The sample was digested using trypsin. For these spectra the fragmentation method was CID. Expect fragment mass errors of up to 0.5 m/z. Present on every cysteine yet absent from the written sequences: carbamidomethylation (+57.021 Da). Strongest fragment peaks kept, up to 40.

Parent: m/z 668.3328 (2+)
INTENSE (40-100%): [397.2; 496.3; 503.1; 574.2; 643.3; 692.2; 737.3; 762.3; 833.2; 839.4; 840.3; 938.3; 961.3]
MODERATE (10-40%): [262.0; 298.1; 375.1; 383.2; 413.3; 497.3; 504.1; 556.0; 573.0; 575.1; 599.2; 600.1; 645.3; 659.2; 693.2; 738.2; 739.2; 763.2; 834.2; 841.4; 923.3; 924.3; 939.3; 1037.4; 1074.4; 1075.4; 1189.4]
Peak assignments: 262.0 [y2], 375.1 [y3], 413.3 [b4], 503.1 [y4], 504.1 [y4 M+1], 574.2 [y5], 575.1 [y5 M+1], 599.2 [b5], 600.1 [b5 M+1], 659.2 [prec-H2O++], 737.3 [y6], 738.2 [y6 M+1], 762.3 [b6], 763.2 [b6 M+1], 833.2 [b7], 834.2 [b7 M+1], 923.3 [y7], 924.3 [y7 M+1], 961.3 [b8], 1074.4 [b9], 1189.4 [b10]
Proposed peptide: IEGIWYAQLDQ (0.99)
PTMs: none | Molecular formula: C62H90N14O19 | Mass error: +0.3 ppm | Cleavages seen: 7 of 10 | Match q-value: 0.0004 | Precursor neutral mass: 1334.651 Da | Residues the ladder does not order: I1-I4